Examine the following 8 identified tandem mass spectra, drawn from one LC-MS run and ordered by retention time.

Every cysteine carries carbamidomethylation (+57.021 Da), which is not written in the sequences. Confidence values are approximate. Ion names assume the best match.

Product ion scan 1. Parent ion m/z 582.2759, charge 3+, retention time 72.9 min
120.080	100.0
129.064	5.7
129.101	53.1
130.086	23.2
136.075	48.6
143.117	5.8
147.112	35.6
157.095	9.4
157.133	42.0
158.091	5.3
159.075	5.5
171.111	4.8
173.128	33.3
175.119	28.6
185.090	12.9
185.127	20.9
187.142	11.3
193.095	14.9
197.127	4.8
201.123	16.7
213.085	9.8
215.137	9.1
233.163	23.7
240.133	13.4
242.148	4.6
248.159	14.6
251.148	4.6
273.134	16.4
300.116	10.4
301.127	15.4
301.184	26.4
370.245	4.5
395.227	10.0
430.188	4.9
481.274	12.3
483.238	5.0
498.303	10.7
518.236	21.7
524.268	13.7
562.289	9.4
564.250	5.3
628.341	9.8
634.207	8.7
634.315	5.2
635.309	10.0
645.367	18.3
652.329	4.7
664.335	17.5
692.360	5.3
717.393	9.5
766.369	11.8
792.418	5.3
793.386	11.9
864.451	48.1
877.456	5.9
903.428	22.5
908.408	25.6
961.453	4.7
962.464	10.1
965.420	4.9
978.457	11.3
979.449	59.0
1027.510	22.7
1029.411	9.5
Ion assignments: {"120.080": "b2-H2O++", "129.101": "y1-H2O+", "147.112": "y1+", "130.086": "y1-NH3+", "645.367": "b5+", "248.159": "y2+", "524.268": "y4+", "240.133": "b2-NH3+", "481.274": "b4-NH3+", "498.303": "b4+", "395.227": "y3+", "628.341": "b5-NH3+", "1029.411": "y8+", "634.315": "y5-H2O+", "965.420": "y8-CH4SO+", "652.329": "y5+", "370.245": "b3+"}
Plausible peptides:
  KQIQFADDM(+15.99)QEFTK: 99%
Cleavages seen: 9 of 13; Protein match: S-adenosylhomocysteine hydrolase-like protein 1 (Ahcyl1, Q80SW1); Location: 40-53

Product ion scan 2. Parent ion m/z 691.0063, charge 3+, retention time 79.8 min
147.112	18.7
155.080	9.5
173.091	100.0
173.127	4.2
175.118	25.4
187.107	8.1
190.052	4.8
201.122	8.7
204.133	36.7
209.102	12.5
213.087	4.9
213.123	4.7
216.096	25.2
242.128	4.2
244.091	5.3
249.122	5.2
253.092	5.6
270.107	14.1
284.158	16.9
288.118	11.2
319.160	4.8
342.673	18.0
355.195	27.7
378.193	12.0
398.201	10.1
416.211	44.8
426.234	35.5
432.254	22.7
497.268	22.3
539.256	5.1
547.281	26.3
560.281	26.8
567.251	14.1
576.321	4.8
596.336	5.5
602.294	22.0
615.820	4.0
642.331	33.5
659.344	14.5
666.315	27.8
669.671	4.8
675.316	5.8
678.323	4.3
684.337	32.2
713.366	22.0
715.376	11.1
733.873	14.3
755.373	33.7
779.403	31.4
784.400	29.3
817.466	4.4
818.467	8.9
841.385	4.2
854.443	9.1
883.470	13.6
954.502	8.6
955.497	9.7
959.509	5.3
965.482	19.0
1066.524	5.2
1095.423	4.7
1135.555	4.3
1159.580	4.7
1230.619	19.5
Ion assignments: {"173.091": "b2+", "755.373": "y7+", "684.337": "y6+", "547.281": "y5+", "175.118": "y1+", "432.254": "y4+", "1230.619": "y12+", "342.673": "y6++", "733.873": "y14++", "270.107": "b3-H2O+", "378.193": "y7++", "288.118": "b3+", "955.497": "y9+", "155.080": "b2-H2O+", "854.443": "y8+", "669.671": "parent-CH4SO+++", "1159.580": "y11+", "841.385": "b8+"}
Plausible peptides:
  ATDVM(+15.99)AHVAGFTVAHDVSAR: 99%
Cleavages seen: 12 of 19; Protein match: Oxaloacetate tautomerase Fahd2a, mitochondrial (Fahd2a, Q3TC72); Location: 175-194

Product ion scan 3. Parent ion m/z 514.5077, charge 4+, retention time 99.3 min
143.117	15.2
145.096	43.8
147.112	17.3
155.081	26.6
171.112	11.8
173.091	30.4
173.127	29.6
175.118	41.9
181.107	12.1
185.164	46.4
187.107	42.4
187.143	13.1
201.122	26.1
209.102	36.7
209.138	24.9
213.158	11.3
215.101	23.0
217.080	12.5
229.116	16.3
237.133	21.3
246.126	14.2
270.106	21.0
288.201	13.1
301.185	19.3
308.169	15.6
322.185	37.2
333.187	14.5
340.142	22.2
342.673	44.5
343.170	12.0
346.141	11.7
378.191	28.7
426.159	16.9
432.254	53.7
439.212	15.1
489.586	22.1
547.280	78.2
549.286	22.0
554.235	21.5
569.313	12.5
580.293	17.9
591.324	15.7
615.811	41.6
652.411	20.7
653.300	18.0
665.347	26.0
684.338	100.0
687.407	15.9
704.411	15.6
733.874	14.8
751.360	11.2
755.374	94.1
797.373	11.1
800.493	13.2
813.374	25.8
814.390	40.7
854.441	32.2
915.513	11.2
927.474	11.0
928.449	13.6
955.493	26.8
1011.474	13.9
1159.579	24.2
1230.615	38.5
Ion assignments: {"684.338": "y6+", "755.374": "y7+", "547.280": "y5+", "432.254": "y4+", "342.673": "y6++", "145.096": "a2+", "187.107": "VS internal", "175.118": "y1+", "615.811": "y12++", "1230.615": "y12+", "209.102": "AH internal", "854.441": "y8+", "173.091": "b2+", "173.127": "TV-CO internal", "378.191": "y7++", "955.493": "y9+", "155.081": "b2-H2O+", "201.122": "TV internal", "665.347": "y13++", "209.138": "HV-CO internal", "1159.579": "y11+", "215.101": "DV internal", "340.142": "MAH internal", "489.586": "y14+++", "237.133": "HV internal", "270.106": "b3-H2O+", "580.293": "y11++", "308.169": "AHV internal", "143.117": "VA-CO internal", "439.212": "VMAH internal", "733.874": "y14++", "333.187": "y3+", "217.080": "TD internal", "181.107": "AH-CO internal", "171.112": "VA internal", "346.141": "DVM internal"}
Plausible peptides:
  ATDVMAHVAGFTVAHDVSAR: 99%
Cleavages seen: 13 of 19; Protein match: Oxaloacetate tautomerase Fahd2a, mitochondrial (Fahd2a, Q3TC72); Location: 175-194

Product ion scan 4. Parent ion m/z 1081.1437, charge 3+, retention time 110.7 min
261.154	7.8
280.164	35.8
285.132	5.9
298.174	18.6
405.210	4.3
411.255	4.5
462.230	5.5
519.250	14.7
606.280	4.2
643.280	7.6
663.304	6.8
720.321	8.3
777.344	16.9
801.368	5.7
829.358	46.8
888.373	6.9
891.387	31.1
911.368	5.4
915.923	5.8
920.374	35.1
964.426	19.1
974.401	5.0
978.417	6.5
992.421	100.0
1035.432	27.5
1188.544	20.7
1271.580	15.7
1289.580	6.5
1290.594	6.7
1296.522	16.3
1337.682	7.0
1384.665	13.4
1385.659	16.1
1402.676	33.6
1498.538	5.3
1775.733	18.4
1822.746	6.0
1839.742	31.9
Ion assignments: {"992.421": "b7+", "829.358": "b6+", "280.164": "PVT-H2O internal", "920.374": "y25++", "1402.676": "b11+", "1839.742": "y25+", "891.387": "y13+", "1035.432": "y15+", "1188.544": "b9+", "964.426": "a7+", "298.174": "PVT internal", "1775.733": "y25-CH4SO+", "777.344": "y11+", "1296.522": "y18+", "1385.659": "b11-NH3+", "1271.580": "b10-H2O+", "519.250": "y7+", "1384.665": "b11-H2O+", "720.321": "y10+", "261.154": "y3+", "643.280": "b5+", "888.373": "y25-CH4SO++", "663.304": "y9+", "1290.594": "b10+ iso1", "978.417": "y14+", "1289.580": "b10+", "285.132": "b2+", "801.368": "a6+", "462.230": "y6+", "911.368": "y25-H2O++", "974.401": "b7-H2O+", "411.255": "PVTL internal", "405.210": "y5+", "606.280": "y8+"}
Plausible peptides:
  HFTEQWYPVTLPTGSGGSGGM(+15.99)GSGGGGGSGGGSGGK: 99%
Cleavages seen: 19 of 35; Protein match: Ras/Rap GTPase-activating protein SynGAP (Syngap1, F6SEU4); Location: 357-392

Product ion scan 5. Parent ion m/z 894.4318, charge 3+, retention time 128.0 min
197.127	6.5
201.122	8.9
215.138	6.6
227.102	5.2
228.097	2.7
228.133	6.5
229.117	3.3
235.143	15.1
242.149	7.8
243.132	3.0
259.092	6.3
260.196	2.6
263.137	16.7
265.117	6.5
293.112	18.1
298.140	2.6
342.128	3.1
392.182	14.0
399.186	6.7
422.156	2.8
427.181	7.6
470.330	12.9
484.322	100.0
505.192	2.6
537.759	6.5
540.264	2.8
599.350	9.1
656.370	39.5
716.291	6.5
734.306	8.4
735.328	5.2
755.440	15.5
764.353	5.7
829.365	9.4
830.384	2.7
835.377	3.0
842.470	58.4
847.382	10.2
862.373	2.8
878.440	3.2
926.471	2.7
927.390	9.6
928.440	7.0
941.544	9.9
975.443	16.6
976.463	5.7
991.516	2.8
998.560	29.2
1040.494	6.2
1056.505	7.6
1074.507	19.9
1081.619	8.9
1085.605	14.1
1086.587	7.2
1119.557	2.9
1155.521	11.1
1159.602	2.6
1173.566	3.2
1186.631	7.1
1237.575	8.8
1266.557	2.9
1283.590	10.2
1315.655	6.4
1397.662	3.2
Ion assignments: {"484.322": "y4+", "842.470": "y8+", "656.370": "y6+", "998.560": "y10+", "1074.507": "b10+", "293.112": "YE internal", "263.137": "VY internal", "975.443": "b9+", "755.440": "y7+", "235.143": "VY-CO internal", "1085.605": "y11+", "392.182": "VYE internal", "847.382": "b8+", "941.544": "y9+", "829.365": "b8-H2O+", "599.350": "y5+", "1237.575": "b11+", "734.306": "b7+", "242.149": "IQ internal", "1056.505": "b10-H2O+", "1186.631": "y12+", "215.138": "a2+", "228.133": "QV internal", "716.291": "b7-H2O+", "265.117": "YE-CO internal", "197.127": "PV internal", "259.092": "EE internal", "243.132": "b2+", "422.156": "YEE internal"}
Plausible peptides:
  LEGDM(+15.99)ATIQVYEETSGVSVGDPVLR: 90%
Cleavages seen: 15 of 24; Protein match: V-type proton ATPase catalytic subunit A (Atp6v1a, P50516); Location: 57-81

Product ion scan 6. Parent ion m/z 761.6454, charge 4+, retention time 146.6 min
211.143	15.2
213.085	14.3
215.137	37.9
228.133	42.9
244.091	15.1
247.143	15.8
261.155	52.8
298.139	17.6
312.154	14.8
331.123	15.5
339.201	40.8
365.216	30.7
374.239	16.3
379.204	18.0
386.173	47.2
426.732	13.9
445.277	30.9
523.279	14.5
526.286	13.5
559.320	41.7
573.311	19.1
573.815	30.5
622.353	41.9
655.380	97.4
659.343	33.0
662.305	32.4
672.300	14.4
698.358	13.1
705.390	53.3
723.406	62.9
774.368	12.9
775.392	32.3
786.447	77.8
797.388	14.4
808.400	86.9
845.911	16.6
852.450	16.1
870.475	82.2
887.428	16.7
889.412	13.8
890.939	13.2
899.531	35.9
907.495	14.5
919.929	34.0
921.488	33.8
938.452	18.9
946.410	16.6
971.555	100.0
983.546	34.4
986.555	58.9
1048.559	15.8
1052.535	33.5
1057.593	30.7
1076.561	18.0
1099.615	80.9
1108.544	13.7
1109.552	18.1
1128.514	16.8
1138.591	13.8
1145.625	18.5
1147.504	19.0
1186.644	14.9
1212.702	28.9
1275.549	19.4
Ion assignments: {"655.380": "y6-NH3+", "786.447": "y7+", "723.406": "b8+", "986.555": "y9+", "705.390": "b8-H2O+", "261.155": "y2+", "559.320": "y5+", "899.531": "y8+", "445.277": "y4+", "1057.593": "y10+", "365.216": "VPPA internal", "887.428": "y17++", "374.239": "y3+", "1186.644": "y11+"}
Plausible peptides:
  TVPPAVTGVTFLSGGQSEEEASINLNAINK: 90%
Cleavages seen: 11 of 29; Protein match: Fructose-bisphosphate aldolase A (Aldoa, P05064); Location: 260-289

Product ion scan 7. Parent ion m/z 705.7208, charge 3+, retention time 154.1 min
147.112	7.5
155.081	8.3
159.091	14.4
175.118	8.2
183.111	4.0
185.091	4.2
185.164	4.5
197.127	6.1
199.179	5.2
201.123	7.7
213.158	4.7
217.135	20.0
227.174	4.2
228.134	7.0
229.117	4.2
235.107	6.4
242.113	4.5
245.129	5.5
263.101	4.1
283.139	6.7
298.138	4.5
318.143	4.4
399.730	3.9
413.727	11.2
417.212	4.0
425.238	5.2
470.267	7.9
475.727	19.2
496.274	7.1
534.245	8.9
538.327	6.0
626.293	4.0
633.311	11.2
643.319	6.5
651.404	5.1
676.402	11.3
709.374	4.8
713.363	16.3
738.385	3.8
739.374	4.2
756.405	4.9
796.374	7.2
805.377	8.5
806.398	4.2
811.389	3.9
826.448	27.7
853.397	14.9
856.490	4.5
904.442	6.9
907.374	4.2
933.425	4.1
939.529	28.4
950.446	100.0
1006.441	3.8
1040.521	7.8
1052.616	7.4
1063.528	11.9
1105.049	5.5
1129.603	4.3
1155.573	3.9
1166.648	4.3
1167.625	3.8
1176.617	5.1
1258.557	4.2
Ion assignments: {"939.529": "y8+", "826.448": "y7+", "413.727": "y7++", "175.118": "y1+", "470.267": "y8++", "228.134": "b4-H2O++", "1176.617": "b10+", "709.374": "y12++", "1167.625": "y10+"}
Plausible peptides:
  KEKSKPSYEVLTVQEPPR: 90%
Cleavages seen: 5 of 17; Protein match: Selenocysteine insertion sequence-binding protein 2 (Secisbp2, Q3U1C4); Location: 385-402

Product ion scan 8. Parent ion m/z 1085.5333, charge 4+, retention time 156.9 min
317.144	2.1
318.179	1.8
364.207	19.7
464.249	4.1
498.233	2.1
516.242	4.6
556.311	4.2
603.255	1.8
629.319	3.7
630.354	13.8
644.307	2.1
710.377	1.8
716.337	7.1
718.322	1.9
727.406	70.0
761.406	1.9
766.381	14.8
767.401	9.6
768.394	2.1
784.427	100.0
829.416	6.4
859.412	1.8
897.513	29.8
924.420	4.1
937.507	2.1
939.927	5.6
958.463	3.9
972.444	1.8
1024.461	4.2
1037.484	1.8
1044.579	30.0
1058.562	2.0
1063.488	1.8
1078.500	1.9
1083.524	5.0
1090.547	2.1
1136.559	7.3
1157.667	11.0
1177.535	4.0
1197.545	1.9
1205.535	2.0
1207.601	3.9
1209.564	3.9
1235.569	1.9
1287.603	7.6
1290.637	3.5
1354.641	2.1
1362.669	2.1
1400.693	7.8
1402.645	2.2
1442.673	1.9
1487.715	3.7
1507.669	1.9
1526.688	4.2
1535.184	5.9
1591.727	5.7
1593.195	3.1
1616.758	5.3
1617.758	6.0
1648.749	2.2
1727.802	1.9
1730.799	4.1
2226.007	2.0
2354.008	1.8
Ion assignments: {"784.427": "y8+", "727.406": "y7+", "1044.579": "y10+", "897.513": "y9+", "364.207": "y7++", "766.381": "b8+", "630.354": "y6+", "1157.667": "y11+", "767.401": "y8-NH3+", "1400.693": "b14+", "1287.603": "b13+", "1617.758": "b16+ iso1", "1535.184": "b28++", "1591.727": "b29++", "1616.758": "b16+", "1083.524": "b11+", "516.242": "b6+", "1526.688": "b28-NH3++", "1730.799": "b17+", "629.319": "b7+", "1487.715": "b15+", "317.144": "b4+", "498.233": "b6-H2O+", "644.307": "b13++", "318.179": "GFL internal", "710.377": "y7-NH3+", "2354.008": "b22+"}
Plausible peptides:
  SSAAQAIHPGYGFLSENM(+15.99)EFAELCKQEGIIFIGPPSSAIR: 90%
Cleavages seen: 18 of 39; Protein match: Methylcrotonoyl-CoA carboxylase subunit alpha, mitochondrial (Mccc1, Q99MR8); Location: 115-154

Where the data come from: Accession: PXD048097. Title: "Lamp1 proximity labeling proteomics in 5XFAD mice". Sample source (organism): Mus musculus. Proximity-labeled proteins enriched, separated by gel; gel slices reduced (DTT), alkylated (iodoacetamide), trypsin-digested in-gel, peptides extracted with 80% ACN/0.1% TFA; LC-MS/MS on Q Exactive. Experimental condition: treatment: proximity labeling with Lamp1 bait. Digestion enzyme: trypsin. The instrument was Q Exactive, and the fragmentation method was HCD.